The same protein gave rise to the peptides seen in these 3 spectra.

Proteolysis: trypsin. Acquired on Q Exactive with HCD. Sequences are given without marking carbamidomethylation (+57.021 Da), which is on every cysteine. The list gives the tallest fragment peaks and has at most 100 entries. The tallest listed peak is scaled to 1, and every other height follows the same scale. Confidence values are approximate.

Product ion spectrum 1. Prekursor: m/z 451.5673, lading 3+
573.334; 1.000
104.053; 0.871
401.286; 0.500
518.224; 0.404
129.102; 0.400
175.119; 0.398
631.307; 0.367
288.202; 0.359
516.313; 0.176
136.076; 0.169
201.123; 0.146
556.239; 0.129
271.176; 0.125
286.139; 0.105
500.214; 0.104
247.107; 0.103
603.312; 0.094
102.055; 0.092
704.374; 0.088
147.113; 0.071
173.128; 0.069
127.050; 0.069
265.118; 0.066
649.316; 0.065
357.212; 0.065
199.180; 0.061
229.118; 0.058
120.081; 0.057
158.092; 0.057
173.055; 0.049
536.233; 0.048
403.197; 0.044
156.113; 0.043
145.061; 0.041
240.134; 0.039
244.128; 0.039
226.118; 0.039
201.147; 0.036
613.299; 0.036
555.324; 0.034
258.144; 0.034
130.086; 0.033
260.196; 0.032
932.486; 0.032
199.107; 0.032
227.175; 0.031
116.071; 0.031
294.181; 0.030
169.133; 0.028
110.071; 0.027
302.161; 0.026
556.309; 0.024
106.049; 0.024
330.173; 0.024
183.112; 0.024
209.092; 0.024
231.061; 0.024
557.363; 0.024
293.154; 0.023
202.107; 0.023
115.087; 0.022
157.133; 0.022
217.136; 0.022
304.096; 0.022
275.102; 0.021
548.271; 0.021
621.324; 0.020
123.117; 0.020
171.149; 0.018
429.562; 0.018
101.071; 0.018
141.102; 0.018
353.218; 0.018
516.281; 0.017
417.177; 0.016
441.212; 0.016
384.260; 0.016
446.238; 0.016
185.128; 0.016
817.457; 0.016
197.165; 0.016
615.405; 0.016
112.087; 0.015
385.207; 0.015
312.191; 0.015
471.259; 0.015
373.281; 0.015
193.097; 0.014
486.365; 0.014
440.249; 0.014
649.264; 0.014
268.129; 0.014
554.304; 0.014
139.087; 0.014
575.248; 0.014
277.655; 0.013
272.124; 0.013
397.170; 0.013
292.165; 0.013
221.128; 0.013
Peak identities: y1 +R 175.119, y2 +I 288.202, y3 +I 401.286, y3++ 201.147, y4 +D 516.313, y5 +G 573.334, y6 +M 704.374, y7 +L 817.457, y8 +D 932.486, b4 536.233, b5 +L 649.316, y1-NH3 158.092, y2-NH3 271.176, y3-NH3 384.260, y5-H2O 555.324, y5-NH3 556.309, b2-H2O 275.102, b3-H2O 403.197, b4-H2O 518.224, b5-H2O 631.307, a1 102.055, a2 265.118, a5 621.324, internal-GD-CO 145.061, internal-GD 173.055, internal-II-CO 199.180, internal-DL-CO 201.123, internal-II 227.175, internal-DL 229.118, internal-KD 244.128, internal-GDI 286.139, internal-YK 292.165, internal-MGD 304.096, internal-KDL 357.212, internal-DLMG 417.177, immonium M 104.053, immonium R-NH3 112.087, immonium Y 136.076
Hits:
#1 EYKDLMGDIIR - near certain, 99%

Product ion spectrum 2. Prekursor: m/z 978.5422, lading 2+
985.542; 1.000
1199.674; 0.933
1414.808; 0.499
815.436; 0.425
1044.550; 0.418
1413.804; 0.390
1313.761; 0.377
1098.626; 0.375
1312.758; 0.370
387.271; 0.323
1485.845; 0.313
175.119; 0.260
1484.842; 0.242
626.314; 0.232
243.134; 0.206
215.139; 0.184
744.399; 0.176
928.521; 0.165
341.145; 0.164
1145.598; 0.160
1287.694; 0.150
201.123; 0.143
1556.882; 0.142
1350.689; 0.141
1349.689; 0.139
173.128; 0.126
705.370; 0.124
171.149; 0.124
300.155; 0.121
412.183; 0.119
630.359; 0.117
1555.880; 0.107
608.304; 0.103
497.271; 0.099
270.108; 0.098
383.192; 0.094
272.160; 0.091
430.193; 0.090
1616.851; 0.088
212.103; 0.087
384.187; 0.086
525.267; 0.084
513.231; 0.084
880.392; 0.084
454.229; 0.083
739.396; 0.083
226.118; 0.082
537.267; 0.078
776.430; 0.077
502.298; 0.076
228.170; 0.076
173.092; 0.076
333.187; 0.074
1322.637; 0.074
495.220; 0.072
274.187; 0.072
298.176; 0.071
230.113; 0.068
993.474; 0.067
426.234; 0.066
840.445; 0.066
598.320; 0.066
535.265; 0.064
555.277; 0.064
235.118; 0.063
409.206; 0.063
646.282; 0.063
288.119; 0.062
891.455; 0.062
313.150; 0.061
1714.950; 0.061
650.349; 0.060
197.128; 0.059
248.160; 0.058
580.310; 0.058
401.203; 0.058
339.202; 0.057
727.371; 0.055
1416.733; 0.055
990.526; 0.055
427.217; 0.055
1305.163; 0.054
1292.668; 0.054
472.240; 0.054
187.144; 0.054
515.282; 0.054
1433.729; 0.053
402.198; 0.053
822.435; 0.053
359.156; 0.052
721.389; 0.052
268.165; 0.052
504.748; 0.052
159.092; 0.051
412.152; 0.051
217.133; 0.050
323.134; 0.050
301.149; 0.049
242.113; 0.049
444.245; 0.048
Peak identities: y1 +R 175.119, y2 +V 274.187, y3 +I 387.271, y4 +D 502.298, y6 +GA 630.359, y7 +N 744.399, y8 +A 815.436, y9 +I 928.521, y10 +G 985.542, y11 +L 1098.626, y12 +T 1199.674, y13 +I 1312.758, y14 +T 1413.804, y15 +A 1484.842, y16 +A 1555.880, b2 +LE 243.134, b3 +G 300.155, b4 +T 401.203, b5 +A 472.240, y7-NH3 727.371, b4-H2O 383.192, b5-H2O 454.229, b6-H2O 525.267, b7-H2O 626.314, b8-H2O 739.396, b9-H2O 840.445, a2 215.139, a3 272.160, a5 444.245, internal-TA 173.092, internal-GTA-H2O 212.103, internal-GTA 230.113, internal-EGT-H2O 270.108, internal-EGT 288.119, internal-GTAA 301.149, internal-EGTA 359.156, y13 isotope 1313.761, y14 isotope 1414.808, y15 isotope 1485.845, y16 isotope 1556.882
Hits:
#1 LEGTAATITLGIANGADIVR - near certain, 99%

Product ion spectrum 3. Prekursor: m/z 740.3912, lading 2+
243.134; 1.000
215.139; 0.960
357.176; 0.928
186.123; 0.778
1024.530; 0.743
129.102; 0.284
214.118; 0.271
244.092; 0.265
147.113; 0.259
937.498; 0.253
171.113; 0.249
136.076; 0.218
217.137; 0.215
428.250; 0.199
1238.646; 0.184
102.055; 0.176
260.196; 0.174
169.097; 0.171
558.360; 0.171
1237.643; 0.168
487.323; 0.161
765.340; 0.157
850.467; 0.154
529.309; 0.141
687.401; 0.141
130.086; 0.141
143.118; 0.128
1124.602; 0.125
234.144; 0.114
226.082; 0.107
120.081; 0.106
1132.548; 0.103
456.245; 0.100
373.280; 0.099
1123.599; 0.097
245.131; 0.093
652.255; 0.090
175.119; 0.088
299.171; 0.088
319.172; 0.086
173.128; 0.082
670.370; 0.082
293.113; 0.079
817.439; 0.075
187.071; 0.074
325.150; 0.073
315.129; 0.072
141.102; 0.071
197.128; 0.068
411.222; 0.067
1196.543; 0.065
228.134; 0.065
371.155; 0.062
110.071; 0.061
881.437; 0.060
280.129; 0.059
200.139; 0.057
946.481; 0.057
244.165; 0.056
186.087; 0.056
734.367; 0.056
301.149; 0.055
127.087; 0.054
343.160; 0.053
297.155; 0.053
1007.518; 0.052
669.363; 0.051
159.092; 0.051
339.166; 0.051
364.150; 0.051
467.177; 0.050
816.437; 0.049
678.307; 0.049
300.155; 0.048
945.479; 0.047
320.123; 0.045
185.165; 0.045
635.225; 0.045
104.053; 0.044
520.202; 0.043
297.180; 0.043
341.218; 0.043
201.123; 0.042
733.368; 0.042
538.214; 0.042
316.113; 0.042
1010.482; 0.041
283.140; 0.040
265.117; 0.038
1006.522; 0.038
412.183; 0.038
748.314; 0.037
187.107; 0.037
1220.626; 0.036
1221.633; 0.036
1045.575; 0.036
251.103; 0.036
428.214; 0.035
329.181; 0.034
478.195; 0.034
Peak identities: y1 +K 147.113, y2 +L 260.196, y3 +I 373.280, y4 +N 487.323, y5 +A 558.360, y6 +E 687.401, y7 +Y 850.467, y8 +S 937.498, y9 +S 1024.530, y10 +V 1123.599, y11 +N 1237.643, b2 +LE 243.134, b3 +N 357.176, b4 +V 456.245, y1-H2O 129.102, y1-NH3 130.086, y6-NH3 670.370, y9-H2O 1006.522, b3-H2O 339.166, a2 215.139, a3 329.181, a4 428.250, internal-VS-H2O 169.097, internal-AN 186.087, internal-NV-CO 186.123, internal-VS 187.107, internal-NI-CO 200.139, internal-NV 214.118, internal-EN-H2O 226.082, internal-NI 228.134, internal-EN 244.092, internal-SY 251.103, internal-YE-CO 265.117, internal-NVS-H2O 283.140, internal-YE 293.113, internal-ANI 299.171, internal-NVS 301.149, internal-EAN 315.129, internal-ENV-H2O 325.150, internal-ENV 343.160, internal-YEA 364.150, internal-EANI 428.214, internal-SSYE 467.177, internal-YEAN 478.195, immonium E 102.055, immonium Y 136.076, y10 isotope 1124.602, y11 isotope 1238.646
Hits:
#1 LENVSSYEANILK - near certain, 99%
Probably mixed in: VALGEEFGM[Oxidation]PIGSR, charge 2, m/z 739.87; its peaks: b2 171.113, y1 175.119, y3 319.172, b4 341.218, y5 529.309, y7 733.368

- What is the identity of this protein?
  Dihydropteroate synthase (Cthe_2581, A3DIK2, Acetivibrio thermocellus).

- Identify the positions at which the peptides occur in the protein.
  LENVSSYEANILK (43-55), EYKDLMGDIIR (271-281), LEGTAATITLGIANGADIVR (354-373).

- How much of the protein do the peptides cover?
  Coverage = 44/393 residues = 11%.